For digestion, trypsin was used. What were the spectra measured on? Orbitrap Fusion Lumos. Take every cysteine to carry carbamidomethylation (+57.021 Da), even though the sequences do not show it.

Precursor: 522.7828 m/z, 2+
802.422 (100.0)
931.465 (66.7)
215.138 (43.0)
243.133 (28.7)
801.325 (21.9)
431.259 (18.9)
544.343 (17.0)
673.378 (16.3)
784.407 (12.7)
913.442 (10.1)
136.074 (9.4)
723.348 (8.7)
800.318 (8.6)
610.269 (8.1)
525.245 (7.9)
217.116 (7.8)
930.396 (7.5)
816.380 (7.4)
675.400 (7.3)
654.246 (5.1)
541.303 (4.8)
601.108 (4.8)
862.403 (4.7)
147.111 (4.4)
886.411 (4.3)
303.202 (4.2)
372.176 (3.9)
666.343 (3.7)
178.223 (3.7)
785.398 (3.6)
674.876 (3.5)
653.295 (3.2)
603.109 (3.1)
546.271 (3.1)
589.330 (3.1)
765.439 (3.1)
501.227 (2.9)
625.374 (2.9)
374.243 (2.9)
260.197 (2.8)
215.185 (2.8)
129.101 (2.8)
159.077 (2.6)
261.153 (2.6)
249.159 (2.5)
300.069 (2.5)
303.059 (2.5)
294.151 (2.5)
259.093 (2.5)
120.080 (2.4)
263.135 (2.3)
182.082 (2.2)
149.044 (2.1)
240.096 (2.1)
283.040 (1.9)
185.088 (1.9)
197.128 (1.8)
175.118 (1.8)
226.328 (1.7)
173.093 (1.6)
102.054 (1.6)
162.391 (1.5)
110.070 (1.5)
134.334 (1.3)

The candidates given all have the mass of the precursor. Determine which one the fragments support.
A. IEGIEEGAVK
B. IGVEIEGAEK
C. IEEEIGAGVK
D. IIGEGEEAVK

C - IEEEIGAGVK. Ion matches (b and y): 5 for A, 2 for B, 11 for C and 2 for D.

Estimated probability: 99%
Peak annotations: 147.111 y1 | 303.202 y3 | 374.243 y4 | 431.259 y5 | 544.343 y6 | 673.378 y7 | 802.422 y8 | 931.465 y9 | 243.133 b2 | 372.176 b3 | 501.227 b4 | 129.101 y1-H2O | 784.407 y8-H2O | 785.398 y8-NH3 | 913.442 y9-H2O | 215.138 a2 | 259.093 internal EE | 102.054 immonium E